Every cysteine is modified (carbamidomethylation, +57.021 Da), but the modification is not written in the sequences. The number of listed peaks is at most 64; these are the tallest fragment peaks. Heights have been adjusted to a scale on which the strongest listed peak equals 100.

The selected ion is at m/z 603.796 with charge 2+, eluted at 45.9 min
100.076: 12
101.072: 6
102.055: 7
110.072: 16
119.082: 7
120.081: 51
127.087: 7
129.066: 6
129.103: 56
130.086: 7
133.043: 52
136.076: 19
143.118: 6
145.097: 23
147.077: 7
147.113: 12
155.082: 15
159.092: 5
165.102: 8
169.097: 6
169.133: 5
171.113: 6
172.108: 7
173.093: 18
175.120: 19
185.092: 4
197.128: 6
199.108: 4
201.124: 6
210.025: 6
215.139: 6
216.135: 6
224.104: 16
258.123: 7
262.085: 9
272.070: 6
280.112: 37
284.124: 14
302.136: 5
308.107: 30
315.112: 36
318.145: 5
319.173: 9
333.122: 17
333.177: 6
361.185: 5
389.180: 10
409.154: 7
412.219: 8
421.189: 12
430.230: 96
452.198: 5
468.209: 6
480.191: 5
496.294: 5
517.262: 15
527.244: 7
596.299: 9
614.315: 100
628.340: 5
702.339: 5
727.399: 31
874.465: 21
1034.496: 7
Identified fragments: 614.32 [y6], 430.23 [y4], 129.10 [y1-H2O], 133.04 [immonium C(cam)], 120.08 [immonium F], 280.11 [int. CF-CO], 315.11 [b3-H2O], 727.40 [y7], 308.11 [int. CF], 145.10 [a2], 874.47 [y8], 173.09 [b2], 333.12 [b3], 155.08 [b2-H2O], 517.26 [y5], 284.12 [int. PGE], 421.19 [int. CFL], 147.11 [y1], 262.09 [int. TC], 596.30 [y6-H2O], 412.22 [y4-H2O], 102.06 [immonium E], 409.15 [int. TCF], 130.09 [y1-NH3], 1034.50 [y9], 333.18 [y3], 468.21 [int. PSPGE], 480.19 [b4], 452.20 [a4], 185.09 [int. PS]
Candidates:
#1 ATCFLPSPGEK | secure
Intensity explained: 73%; Protein: Tensin-4 (TNS4, Q8IZW8); Organism: Homo sapiens; Measured neutral mass: 1205.577 Da; Order not fixed by the main ion series: A1-T2, G9-E10

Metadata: Source organism: Homo sapiens. The digestion used trypsin. Fragmentation technique: HCD.